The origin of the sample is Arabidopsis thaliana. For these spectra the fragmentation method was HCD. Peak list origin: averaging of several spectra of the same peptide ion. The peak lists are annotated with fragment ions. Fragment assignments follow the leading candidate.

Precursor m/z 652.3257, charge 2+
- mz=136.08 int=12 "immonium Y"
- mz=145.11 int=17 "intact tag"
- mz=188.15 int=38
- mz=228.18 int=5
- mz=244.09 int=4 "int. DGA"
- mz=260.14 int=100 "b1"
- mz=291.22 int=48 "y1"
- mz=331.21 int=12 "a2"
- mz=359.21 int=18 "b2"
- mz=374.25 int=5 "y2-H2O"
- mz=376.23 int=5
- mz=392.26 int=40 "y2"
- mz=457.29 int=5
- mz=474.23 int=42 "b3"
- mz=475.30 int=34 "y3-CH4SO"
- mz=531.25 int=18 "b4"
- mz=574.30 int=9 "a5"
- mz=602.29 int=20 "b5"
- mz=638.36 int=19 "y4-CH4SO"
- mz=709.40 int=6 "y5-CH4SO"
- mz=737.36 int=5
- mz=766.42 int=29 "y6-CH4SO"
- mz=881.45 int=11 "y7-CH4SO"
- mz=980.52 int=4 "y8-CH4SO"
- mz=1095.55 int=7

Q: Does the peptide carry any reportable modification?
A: Reportable modification: yes; an iTRAQ 4-plex tag on the N-terminus, oxidation on M7 and an iTRAQ 4-plex tag on K9.

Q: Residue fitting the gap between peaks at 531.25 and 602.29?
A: Observed difference: 71.04. Matching residue: alanine (A). Residue mass: 71.04.

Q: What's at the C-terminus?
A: Lysine, written K.

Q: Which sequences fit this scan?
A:
* [iTRAQ4plex]-DVDGAYM[Oxidation]TK[iTRAQ4plex], probability 99%